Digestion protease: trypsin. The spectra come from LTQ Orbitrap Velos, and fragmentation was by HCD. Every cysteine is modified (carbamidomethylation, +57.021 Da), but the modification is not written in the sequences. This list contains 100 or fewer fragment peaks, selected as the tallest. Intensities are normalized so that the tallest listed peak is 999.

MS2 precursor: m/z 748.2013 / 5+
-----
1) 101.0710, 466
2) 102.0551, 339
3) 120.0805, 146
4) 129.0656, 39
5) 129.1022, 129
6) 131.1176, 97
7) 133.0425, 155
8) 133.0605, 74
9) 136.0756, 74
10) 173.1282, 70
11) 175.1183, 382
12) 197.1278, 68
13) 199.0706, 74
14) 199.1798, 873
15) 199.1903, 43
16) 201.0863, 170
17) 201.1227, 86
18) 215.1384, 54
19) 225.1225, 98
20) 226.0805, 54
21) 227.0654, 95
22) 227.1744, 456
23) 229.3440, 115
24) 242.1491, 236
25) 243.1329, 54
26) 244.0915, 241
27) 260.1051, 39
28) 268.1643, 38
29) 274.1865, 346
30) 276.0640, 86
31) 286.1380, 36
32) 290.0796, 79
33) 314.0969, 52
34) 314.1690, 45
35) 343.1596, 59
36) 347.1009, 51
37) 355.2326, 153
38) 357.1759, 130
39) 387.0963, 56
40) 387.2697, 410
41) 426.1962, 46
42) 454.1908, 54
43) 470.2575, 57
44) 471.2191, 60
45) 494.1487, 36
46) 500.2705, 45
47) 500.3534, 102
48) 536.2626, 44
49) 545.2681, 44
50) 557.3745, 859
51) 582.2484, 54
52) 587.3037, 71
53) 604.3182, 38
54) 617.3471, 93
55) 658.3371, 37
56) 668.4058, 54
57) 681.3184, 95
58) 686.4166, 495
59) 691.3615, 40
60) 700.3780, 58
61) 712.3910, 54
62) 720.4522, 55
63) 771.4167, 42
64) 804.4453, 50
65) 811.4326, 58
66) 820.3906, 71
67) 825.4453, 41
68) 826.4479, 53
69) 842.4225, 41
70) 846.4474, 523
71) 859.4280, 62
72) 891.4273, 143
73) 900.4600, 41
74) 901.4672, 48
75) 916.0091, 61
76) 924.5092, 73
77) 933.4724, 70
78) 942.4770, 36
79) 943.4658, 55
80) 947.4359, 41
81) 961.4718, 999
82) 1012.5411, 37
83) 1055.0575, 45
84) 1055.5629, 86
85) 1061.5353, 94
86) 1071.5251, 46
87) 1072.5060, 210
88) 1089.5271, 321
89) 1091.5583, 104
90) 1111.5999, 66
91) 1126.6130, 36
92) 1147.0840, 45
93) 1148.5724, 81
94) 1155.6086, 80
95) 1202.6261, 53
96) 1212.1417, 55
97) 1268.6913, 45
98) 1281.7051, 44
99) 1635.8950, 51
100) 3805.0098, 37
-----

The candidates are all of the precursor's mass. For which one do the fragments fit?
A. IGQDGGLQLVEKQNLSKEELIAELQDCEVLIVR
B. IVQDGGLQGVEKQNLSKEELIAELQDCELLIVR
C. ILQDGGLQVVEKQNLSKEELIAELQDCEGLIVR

It's C: ILQDGGLQVVEKQNLSKEELIAELQDCEGLIVR.

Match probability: 0.99
Peaks accounted for: Q immonium = 101.0710, E immonium = 102.0551, C(cam) immonium = 133.0425, int. LS-CO = 173.1282, y1+ = 175.1183, a2+ = 199.1798, int. AE = 201.0863, int. LS = 201.1227, int. EL-CO = 215.1384, int. EL-H2O = 225.1225, b2+ = 227.1744, int. LQ = 242.1491, int. EL = 243.1329, int. QD = 244.0915, y2+ = 274.1865, int. DC = 276.0640, int. CE = 290.0796, int. IAE = 314.1690, int. DGGL = 343.1596, int. CEG = 347.1009, b3+ = 355.2326, int. LQD = 357.1759, y3+ = 387.2697, b4+ = 470.2575, int. KEEL = 500.2705, y4+ = 500.3534, y9-H2O++ = 536.2626, y9++ = 545.2681, y5+ = 557.3745, y6-H2O+ = 668.4058, y6+ = 686.4166, b8+ = 825.4453, y7+ = 846.4474, b9+ = 924.5092, y8-H2O+ = 943.4658, y8+ = 961.4718, b19++ = 1055.0575, b19++ isotope = 1055.5629, y9-H2O+ = 1071.5251, y9-NH3+ = 1072.5060, y9+ = 1089.5271, b20++ = 1111.5999, b15+ = 1635.8950